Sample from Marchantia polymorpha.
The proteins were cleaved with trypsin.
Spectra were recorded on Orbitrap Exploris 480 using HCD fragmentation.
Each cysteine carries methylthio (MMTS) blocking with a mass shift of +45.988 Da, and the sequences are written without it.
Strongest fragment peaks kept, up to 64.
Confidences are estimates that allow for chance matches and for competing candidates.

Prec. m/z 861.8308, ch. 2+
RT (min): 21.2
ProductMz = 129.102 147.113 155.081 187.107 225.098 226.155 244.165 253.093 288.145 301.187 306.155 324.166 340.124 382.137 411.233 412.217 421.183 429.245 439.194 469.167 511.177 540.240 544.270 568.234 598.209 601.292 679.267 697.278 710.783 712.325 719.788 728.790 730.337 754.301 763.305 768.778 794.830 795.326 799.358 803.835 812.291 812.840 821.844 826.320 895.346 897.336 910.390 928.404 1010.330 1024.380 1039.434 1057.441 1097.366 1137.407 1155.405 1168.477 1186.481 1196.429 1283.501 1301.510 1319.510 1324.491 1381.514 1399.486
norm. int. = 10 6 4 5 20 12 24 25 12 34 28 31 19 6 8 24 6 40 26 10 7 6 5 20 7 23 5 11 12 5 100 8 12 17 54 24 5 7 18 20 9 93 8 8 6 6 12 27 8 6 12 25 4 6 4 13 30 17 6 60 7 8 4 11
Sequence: VSHDEEES(ph)EGDQGPK
Estimated probability: 0.90
Elemental formula: C65H100N19O34P
Error: +3.1 ppm
Bond coverage: 14 of 14
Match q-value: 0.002
Protein's organism: Marchantia polymorpha
Precursor neutral mass: 1721.647 Da
Order not fixed by the main ion series: none
Ion assignments: 129.102 = y1-H2O | 147.113 = y1 | 155.081 = internal GP | 187.107 = b2 | 225.098 = internal SH | 226.155 = y2-H2O | 244.165 = y2 | 253.093 = internal HD | 301.187 = y3 | 306.155 = b3-H2O | 324.166 = b3 | 340.124 = internal SHD | 382.137 = internal HDE | 411.233 = y4-H2O | 412.217 = y4-NH3 | 421.183 = b4-H2O | 429.245 = y4 | 439.194 = b4 | 469.167 = internal SHDE | 511.177 = internal HDEE | 540.240 = a5 | 544.270 = y5 | 568.234 = b5 | 601.292 = y6 | 679.267 = b6-H2O | 697.278 = b6 | 712.325 = y7-H2O | 719.788 = y13-H3PO4²⁺ | 730.337 = y7 | 763.305 = y14-H3PO4²⁺ | 768.778 = y13²⁺ | 799.358 = y8-H3PO4 | 812.291 = y14²⁺ | 812.840 = parent-H3PO4²⁺ | 826.320 = b7 | 895.346 = b8-H3PO4 | 897.336 = y8 | 928.404 = y9-H3PO4 | 1024.380 = b9-H3PO4 | 1057.441 = y10-H3PO4 | 1137.407 = y10-H2O | 1186.481 = y11-H3PO4 | 1196.429 = b11-H3PO4 | 1301.510 = y12-H3PO4 | 1324.491 = b12-H3PO4 | 1381.514 = b13-H3PO4 | 1399.486 = y12